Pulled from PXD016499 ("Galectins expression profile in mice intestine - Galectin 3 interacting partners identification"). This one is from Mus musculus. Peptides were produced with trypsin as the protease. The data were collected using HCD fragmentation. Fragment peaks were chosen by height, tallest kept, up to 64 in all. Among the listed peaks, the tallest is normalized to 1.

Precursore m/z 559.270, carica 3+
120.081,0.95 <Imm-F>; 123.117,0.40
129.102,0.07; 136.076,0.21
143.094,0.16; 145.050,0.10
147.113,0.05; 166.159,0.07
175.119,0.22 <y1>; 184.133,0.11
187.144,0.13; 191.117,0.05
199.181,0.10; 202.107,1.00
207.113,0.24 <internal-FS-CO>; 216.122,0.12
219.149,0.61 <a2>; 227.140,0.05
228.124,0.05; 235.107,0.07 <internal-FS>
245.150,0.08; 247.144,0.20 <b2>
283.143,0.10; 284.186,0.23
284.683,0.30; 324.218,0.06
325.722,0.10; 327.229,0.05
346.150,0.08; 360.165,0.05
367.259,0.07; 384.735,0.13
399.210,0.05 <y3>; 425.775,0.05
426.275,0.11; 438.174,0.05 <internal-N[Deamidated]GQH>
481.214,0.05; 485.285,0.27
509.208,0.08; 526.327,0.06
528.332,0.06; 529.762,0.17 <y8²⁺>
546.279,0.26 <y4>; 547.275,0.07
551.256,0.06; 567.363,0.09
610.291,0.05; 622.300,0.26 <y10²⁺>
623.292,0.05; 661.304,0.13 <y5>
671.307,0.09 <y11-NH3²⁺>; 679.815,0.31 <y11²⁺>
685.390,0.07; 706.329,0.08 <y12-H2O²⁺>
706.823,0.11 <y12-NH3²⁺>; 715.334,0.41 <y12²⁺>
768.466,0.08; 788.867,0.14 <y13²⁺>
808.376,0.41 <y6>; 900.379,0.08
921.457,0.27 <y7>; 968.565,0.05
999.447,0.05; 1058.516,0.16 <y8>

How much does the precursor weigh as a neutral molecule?
From (m/z − 1.00728) × 3 we get 1674.788 Da.

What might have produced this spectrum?
VFAN[Deamidated]GQHLFDFSHR
Est. probability: 99%

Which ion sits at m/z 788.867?
m/z 788.867: y13²⁺, the last 13 residues (FANGQHLFDFSHR), charge 2+.

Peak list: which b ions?
b2.

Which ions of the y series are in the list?
y1, y3, y4, y5, y6, y7, y8, y10, y11, y12 and y13.